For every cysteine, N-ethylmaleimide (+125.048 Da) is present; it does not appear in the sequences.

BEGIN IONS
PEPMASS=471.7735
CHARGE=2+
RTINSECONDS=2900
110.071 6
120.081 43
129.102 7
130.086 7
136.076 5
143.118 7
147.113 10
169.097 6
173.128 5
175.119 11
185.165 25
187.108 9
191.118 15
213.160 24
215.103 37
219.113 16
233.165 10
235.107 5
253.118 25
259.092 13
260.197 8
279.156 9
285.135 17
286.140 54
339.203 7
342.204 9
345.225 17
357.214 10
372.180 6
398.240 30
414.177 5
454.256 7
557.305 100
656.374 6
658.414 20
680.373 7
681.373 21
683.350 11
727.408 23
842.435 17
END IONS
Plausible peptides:
  FHEIGVLK 0.98
Formula: C45H71N11O11
Monoisotopic mass: 941.5335 Da
Error: -1.1 ppm
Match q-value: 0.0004
Observed mass: 941.532 Da
Termini: one end was not made by the enzyme
Stretches of unproven order: I4-V6
Fragment matches: 110.071: immonium H, 120.081: immonium F, 129.102: y1-H2O, 130.086: y1-NH3, 147.113: y1, 260.197: y2, 285.135: b2, 398.240: y7²⁺, 414.177: b3, 658.414: y6, 683.350: b6

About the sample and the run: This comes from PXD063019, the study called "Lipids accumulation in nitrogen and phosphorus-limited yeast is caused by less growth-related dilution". Species listed for the study: Yarrowia lipolytica and Rhodotorula toruloides. The proteins underwent trypsin digestion. Method used for fragmentation: HCD.